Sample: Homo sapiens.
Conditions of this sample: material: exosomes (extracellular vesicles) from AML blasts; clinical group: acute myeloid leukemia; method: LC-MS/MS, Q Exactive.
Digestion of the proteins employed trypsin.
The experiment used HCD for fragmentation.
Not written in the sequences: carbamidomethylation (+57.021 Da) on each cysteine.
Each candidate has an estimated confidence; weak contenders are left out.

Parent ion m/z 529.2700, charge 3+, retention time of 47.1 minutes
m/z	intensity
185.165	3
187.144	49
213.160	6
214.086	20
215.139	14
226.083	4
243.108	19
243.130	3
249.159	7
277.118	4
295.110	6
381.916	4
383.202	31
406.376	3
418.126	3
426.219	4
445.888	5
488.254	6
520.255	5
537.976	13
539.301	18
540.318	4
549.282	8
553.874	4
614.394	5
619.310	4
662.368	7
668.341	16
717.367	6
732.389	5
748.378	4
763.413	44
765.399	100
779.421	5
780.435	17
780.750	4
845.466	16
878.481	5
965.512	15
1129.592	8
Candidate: TLN[+0.9840]QYSIPEINHR (0.65) / TLNQ[+0.9840]YSIPEINHR (0.30)
Taxon: Homo sapiens
Assignments (top candidate):
426.219	y3
539.301	y4
668.341	y5
765.399	y6
383.202	y6^2+
878.481	y7
965.512	y8
215.139	b2
748.378	y6-NH3
187.144	a2